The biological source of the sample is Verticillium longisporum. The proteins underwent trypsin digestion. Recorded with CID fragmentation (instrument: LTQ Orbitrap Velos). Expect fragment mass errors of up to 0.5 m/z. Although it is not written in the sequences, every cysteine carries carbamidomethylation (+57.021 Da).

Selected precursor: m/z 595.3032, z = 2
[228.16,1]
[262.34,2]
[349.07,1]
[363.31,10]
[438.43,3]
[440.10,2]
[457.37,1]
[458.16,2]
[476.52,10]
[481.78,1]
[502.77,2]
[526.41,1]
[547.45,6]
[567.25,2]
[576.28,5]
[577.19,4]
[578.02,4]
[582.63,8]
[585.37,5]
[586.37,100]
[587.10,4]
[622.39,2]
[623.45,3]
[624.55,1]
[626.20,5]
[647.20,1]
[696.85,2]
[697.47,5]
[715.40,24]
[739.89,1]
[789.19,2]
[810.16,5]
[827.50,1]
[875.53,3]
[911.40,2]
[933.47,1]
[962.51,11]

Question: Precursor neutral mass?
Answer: 1188.592 Da = 2 × (m/z − 1.00728).

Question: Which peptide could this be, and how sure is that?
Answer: QVSCPAALTSR
Posterior probability: 99%

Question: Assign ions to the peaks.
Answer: 363.31: y3 | 438.43: y8++ | 458.16: b4-NH3 | 476.52: y4 | 547.45: y5 | 586.37: precursor-H2O++ | 715.40: y7 | 875.53: y8 | 962.51: y9

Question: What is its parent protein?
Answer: Cellulase (BN1723_002109, A0A0G4KZT9), residues 217 to 227 (not unique: other genes encoding it, 3).

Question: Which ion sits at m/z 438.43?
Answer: m/z 438.43 is identified as y8++, representing the last 8 residues (CPAALTSR), charge 2+.